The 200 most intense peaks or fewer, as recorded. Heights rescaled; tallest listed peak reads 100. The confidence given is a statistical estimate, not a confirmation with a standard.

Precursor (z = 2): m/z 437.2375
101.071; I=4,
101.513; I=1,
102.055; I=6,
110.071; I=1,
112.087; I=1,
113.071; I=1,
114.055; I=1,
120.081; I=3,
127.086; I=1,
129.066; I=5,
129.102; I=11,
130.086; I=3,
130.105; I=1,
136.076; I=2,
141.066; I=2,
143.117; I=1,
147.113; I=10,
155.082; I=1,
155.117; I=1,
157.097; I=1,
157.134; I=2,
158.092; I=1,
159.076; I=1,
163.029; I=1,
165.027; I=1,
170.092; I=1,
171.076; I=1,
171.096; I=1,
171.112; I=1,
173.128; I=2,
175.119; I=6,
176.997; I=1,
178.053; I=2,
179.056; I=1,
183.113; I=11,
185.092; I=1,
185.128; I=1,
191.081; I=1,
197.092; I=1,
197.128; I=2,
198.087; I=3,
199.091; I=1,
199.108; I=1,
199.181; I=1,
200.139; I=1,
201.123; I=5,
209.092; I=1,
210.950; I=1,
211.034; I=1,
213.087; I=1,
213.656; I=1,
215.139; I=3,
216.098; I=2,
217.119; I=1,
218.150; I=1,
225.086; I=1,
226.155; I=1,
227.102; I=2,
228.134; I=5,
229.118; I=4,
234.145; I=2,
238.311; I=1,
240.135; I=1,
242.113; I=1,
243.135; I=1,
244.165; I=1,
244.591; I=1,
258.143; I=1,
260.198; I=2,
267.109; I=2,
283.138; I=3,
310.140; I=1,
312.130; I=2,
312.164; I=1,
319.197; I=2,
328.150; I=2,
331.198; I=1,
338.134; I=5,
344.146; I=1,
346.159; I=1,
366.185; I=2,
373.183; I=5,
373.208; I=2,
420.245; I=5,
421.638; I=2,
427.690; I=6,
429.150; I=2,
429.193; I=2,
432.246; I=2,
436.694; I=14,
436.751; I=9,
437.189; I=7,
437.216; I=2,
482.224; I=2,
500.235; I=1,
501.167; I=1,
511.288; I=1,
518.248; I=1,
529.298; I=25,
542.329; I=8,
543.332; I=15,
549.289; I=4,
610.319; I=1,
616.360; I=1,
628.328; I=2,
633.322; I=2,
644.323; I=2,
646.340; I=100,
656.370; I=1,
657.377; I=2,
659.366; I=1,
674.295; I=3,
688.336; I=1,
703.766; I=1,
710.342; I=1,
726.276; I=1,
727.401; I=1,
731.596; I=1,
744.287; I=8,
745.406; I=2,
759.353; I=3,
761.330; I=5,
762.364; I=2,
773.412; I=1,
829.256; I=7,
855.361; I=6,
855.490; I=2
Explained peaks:
| m/z | ion |
|---|---|
| 147.113 | y1 +K |
| 218.150 | y2 +A |
| 319.197 | y3 +T |
| 420.245 | y4 +T |
| 549.289 | y5 +E |
| 646.340 | y6 +P |
| 745.406 | y7 +V |
| 373.208 | y7++ |
| 129.066 | b2 +GA |
| 228.134 | b3 +V |
| 129.102 | y1-H2O |
| 130.086 | y1-NH3 |
| 201.123 | y2-NH3 |
| 628.328 | y6-H2O |
| 727.401 | y7-H2O |
| 101.071 | a2 |
| 200.139 | a3 |
| 143.117 | internal AV-CO |
| 171.112 | internal AV |
| 197.128 | internal VP |
| 199.108 | internal PE-CO |
| 209.092 | internal PE-H2O |
| 227.102 | internal PE |
| 310.140 | internal PET-H2O |
| 328.150 | internal PET |
| 500.235 | internal PETTA |
| 102.055 | Imm-E |
| 130.105 | y1-H2O isotope |
Assignment: GAVPETTAK (confidence 0.99)
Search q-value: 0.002
Order not fixed by the main ion series: G1-A2

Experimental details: Taxonomy: Nicotiana benthamiana. Recorded for this sample: material: leaf nuclear fractions and isolated Cajal bodies; extract: fluorescence-activated sorted nuclei and particles, crosslink reversed; method: label-free, Orbitrap Exploris 480, top20 HCD; pooled peak list. The protein sample was treated with trypsin for digestion. The peak lists were processed by MaxQuant, which moves fragments of known charge to their 1+ m/z.